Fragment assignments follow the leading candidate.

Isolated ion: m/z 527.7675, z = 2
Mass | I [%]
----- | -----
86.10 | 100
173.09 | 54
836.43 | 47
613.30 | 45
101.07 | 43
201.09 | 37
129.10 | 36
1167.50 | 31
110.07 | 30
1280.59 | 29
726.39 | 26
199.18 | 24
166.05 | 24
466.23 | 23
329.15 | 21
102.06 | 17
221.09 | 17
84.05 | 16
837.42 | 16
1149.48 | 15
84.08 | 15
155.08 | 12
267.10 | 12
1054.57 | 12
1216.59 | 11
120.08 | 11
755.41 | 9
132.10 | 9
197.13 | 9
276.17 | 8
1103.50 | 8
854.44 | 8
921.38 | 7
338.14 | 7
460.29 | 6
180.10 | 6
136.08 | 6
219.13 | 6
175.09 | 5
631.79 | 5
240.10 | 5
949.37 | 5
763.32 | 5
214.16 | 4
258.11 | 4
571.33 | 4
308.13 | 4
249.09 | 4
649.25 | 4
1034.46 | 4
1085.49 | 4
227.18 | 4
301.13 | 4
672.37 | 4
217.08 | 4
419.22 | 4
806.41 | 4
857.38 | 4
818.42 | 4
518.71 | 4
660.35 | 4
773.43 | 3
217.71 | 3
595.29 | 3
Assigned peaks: [(166.05, "y1 +M[+15.9949]"), (267.10, "y2 +T"), (338.14, "y3 +A"), (466.23, "y4 +K"), (613.30, "y5 +F"), (726.39, "y6 +L"), (854.44, "y7 +Q"), (201.09, "b2 +AE"), (329.15, "b3 +Q"), (249.09, "y2-18"), (595.29, "y5-18"), (836.43, "y7-18"), (837.42, "y7-17"), (173.09, "a2"), (240.10, "EQ-18 internal"), (258.11, "EQ internal"), (276.17, "FK internal"), (460.29, "LFKA internal"), (84.05, "immonium E-18"), (84.08, "immonium K-17"), (86.10, "immonium L/I"), (101.07, "immonium Q"), (102.06, "immonium E"), (120.08, "immonium F")]
Call: AEQLFKATM[+15.9949] (very strong, 99%)
PTMs: oxidation on M9
Elemental formula: C46H75N11O15S
Calculated monoisotopic mass: 1053.5165 Da
Precursor mass error: +3.8 ppm
Share of listed intensity explained: 60%
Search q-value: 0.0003
Protein's organism: Homo sapiens
Order not fixed by the main ion series: A1-E2

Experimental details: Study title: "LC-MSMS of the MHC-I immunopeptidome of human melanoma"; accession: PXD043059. Taxon: Homo sapiens. Recorded for this sample: extract: MHC class I immunoprecipitated peptides. Keep in mind that nobody digested this sample with a protease before measuring it. Note that the instrument was orbitrap.